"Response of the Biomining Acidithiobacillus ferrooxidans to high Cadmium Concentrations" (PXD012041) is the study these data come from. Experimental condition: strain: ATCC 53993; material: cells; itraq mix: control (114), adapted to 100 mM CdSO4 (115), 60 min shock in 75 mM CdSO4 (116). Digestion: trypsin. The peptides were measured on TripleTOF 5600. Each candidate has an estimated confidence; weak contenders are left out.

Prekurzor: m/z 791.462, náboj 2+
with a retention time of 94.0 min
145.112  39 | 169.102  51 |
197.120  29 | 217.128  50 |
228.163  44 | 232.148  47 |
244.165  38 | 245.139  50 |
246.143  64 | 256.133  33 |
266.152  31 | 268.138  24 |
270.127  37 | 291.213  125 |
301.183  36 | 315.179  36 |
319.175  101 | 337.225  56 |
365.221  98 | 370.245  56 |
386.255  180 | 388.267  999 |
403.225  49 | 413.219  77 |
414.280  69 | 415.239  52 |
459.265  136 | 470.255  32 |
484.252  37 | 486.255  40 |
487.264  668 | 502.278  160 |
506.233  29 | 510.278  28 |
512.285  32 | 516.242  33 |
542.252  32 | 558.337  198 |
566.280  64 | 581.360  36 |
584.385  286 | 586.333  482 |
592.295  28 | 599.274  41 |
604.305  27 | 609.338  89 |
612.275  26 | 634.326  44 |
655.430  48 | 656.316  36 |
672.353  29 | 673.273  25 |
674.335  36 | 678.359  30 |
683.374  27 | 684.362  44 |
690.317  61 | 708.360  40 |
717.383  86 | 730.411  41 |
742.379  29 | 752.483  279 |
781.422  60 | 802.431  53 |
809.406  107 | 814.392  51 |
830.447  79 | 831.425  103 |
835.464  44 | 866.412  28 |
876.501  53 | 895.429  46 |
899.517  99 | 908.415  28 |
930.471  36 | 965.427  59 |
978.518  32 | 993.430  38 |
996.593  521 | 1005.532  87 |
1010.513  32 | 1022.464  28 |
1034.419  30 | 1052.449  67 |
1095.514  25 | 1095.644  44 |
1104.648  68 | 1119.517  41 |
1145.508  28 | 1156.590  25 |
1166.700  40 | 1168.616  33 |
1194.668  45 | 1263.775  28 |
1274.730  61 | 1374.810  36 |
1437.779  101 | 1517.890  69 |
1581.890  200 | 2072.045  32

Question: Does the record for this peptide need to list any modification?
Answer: The answer is yes: an iTRAQ 4-plex tag on the N-terminus and an iTRAQ 4-plex tag on K13.

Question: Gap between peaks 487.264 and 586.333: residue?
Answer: The interval measures 99.069 and matches valine (V), residue mass 99.068.

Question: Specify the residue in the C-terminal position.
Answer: K = lysine.

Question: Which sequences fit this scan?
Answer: (itraq4)-SSPAVPFPAPVPK(itraq4) [99%]

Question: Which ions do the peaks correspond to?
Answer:
y1	291.213
y2	388.267
y4	584.385
y5	655.430
y6	752.483
y8	996.593
y10	1166.700
y11	1263.775
b2	319.175
b4	487.264
b5	586.333
b6	683.374
b7	830.447
b11	1194.668
a5	558.337
PAP internal	266.152
PAVP internal	365.221
PFPA internal	413.219
PAVPF internal	512.285
PAVPFP internal	609.338